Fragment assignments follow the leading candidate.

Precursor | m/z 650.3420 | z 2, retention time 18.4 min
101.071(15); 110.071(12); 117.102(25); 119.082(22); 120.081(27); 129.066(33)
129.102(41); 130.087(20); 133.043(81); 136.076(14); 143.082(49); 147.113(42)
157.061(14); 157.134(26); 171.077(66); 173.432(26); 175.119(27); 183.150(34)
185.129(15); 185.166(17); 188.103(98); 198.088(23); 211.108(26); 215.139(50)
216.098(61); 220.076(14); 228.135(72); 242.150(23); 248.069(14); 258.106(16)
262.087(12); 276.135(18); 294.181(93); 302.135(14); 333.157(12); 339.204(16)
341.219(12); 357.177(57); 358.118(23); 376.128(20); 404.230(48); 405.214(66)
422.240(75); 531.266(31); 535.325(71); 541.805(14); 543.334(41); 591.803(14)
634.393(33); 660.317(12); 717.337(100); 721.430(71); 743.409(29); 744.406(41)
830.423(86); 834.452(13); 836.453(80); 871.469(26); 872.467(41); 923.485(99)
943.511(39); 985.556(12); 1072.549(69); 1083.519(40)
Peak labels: 101.07 = imm Q; 133.04 = imm C(cam); 175.12 = y1; 211.11 = b2-NH3; 228.14 = b2; 357.18 = b3; 531.27 = y4; 591.80 = y10-H2O++; 660.32 = y5; 717.34 = y6; 830.42 = y7; 943.51 = y8; 1072.55 = y9
Putative peptide: VQEIIGEC[Carbamidomethyl]PVR, low; alternatively VQELIGEC[Carbamidomethyl]PVR, low
Observed mass: 1298.669 Da

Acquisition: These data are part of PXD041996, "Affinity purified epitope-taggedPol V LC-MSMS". Sample from Arabidopsis thaliana. The sample: strain: T87 cell line; material: cultured cells; genotype: stably expressing 3xFLAG-10xHis-NRPE1 and GFP; extract: anti-FLAG affinity purified Pol V complex; medium: JPL3 medium. The peptides result from digestion with trypsin. Measured on Q Exactive (HCD).